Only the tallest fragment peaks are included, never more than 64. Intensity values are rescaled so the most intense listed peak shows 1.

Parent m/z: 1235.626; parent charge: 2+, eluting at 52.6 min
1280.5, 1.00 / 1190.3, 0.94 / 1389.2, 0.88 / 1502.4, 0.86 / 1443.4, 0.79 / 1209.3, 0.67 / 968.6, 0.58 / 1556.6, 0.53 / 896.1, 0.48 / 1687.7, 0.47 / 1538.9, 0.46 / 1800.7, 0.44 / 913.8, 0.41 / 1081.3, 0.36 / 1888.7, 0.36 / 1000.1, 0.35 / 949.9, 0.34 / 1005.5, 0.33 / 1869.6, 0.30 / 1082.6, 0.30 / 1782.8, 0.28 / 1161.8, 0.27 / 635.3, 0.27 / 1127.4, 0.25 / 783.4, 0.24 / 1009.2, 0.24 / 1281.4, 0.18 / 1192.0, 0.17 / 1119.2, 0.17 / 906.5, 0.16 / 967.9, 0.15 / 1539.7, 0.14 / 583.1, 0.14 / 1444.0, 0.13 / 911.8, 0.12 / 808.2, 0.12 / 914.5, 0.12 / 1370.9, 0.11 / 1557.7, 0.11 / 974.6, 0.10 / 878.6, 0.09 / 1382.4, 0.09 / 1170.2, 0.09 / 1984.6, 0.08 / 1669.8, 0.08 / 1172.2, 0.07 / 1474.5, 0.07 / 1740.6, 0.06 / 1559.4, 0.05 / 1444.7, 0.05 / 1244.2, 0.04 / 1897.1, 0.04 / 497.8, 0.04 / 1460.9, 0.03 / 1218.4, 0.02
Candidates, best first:
#1 TLEEQEAIIYAQLGQLSDAYSK | very high
Mods: none
Formula: C109H172N26O39
Calculated mass: 2469.2275 Da
Matched intensity: 54%
Protein's organism: Trichococcus patagoniensis
Measured neutral mass: 2469.237 Da
Identified fragments: {"y5 or b5-H2O": 583.1, "y7": 783.4, "b8": 914.5, "b9-H2O": 1009.2, "y10": 1081.3, "b10-H2O": 1172.2, "b10": 1190.3, "y11": 1209.3, "b11-NH3": 1244.2, "y12": 1280.5, "y12 13C": 1281.4, "y13": 1443.4, "a13": 1474.5, "b13": 1502.4, "y14-NH3": 1539.7, "y14": 1556.6, "y14 13C": 1557.7, "b14": 1559.4, "b15": 1687.7, "y16": 1740.6, "b16-H2O": 1782.8, "b16": 1800.7, "y17": 1869.6, "b18-H2O": 1984.6}

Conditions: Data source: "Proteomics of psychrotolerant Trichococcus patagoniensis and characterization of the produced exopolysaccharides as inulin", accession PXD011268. Sample source (organism): Trichococcus patagoniensis. enzyme=trypsin. The instrument in this experiment was LTQ Orbitrap; ions were fragmented by CID. Low-resolution MS/MS; allow 0.5 m/z on fragment masses.